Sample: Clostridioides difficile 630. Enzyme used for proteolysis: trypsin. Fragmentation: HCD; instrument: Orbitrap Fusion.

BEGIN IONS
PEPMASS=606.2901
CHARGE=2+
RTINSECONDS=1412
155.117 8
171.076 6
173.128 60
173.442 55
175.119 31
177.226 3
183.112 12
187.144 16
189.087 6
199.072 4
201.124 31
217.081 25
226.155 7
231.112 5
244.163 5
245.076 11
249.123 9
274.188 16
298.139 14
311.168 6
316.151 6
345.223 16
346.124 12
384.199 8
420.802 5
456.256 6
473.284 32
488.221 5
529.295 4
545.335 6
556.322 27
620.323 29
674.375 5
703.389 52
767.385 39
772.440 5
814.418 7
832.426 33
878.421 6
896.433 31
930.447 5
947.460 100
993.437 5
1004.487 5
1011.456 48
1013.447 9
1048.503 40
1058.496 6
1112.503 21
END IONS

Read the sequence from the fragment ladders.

Precursor m/z 606.2901, charge 2+, neutral mass 1210.566 Da.

Reading the y ions from the C-terminus, with water plus a proton (19.018) as the start:
y1 175.119: +156.101 = R
y2 274.188: +99.069 = V
y3 345.223: +71.035 = A
y4 473.284: +128.061 = Q
y5 620.323: +147.039 = M(+15.99)
y6 767.385: +147.062 = F
y7 896.433: +129.048 = E
y8 1011.456: +115.023 = D
y9 1112.503: +101.047 = T
Step from the last y ion to MH+: 99.07 = V

b ladder, starting at 1.007 for a proton, read from the N-terminus:
b2 201.124: +200.117 = a gap that fits L/I + S, or T + V (order open)
b3 316.151: +115.027 = D

The match is the peptide VTDEFM[+15.9949]QAVR. Its calculated mass is 1210.565 Da.

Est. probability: 99%
Annotation: 175.119 -> y1, 274.188 -> y2, 345.223 -> y3, 473.284 -> y4, 620.323 -> y5, 767.385 -> y6, 384.199 -> y6++, 896.433 -> y7, 1011.456 -> y8, 1112.503 -> y9, 201.124 -> b2, 316.151 -> b3, 456.256 -> y4-NH3, 556.322 -> y5-CH4SO, 703.389 -> y6-CH4SO, 878.421 -> y7-H2O, 947.460 -> y8-CH4SO, 993.437 -> y8-H2O, 1048.503 -> y9-CH4SO, 183.112 -> b2-H2O, 298.139 -> b3-H2O, 173.128 -> a2, 189.087 -> internal-TD-CO, 199.072 -> internal-TD-H2O, 217.081 -> internal-TD, 245.076 -> internal-DE, 346.124 -> internal-TDE